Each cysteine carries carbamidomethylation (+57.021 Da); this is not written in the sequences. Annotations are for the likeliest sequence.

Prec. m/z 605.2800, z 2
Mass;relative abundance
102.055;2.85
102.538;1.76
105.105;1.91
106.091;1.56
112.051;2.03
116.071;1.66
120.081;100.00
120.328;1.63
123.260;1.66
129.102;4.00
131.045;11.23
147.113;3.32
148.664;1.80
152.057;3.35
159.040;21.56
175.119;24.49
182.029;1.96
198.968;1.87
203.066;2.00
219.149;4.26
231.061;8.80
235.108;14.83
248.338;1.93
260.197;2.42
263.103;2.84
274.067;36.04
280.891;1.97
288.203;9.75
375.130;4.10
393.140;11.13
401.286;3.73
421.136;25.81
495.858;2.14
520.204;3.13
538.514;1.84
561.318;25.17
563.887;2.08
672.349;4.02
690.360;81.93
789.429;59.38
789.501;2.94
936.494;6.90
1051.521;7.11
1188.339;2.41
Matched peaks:
- imm(E), 102.06
- imm(F), 120.08
- a1, 131.05
- b1, 159.04
- y1, 175.12
- internal-DF-28, 235.11
- internal-DF, 263.10
- b2, 274.07
- y2, 288.20
- a3, 393.14
- y3, 401.29
- b3, 421.14
- b4, 520.20
- y4, 561.32
- y5-18, 672.35
- y5, 690.36
- y6, 789.43
- y7, 936.49
- y8, 1051.52
Top candidate: [+43.0058]-DDFVECLLR
Assignment confidence: firm, 99%
Close rivals: -
Elemental formula: C51H80N14O18S; Calculated monoisotopic mass: 1208.5496 Da; Precursor mass error: -3.4 ppm; Bonds covered: 8 of 8; Protein's organism: Homo sapiens

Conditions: The specimen is from Homo sapiens. The sample: method: Q Exactive. Peptides were fragmented with HCD.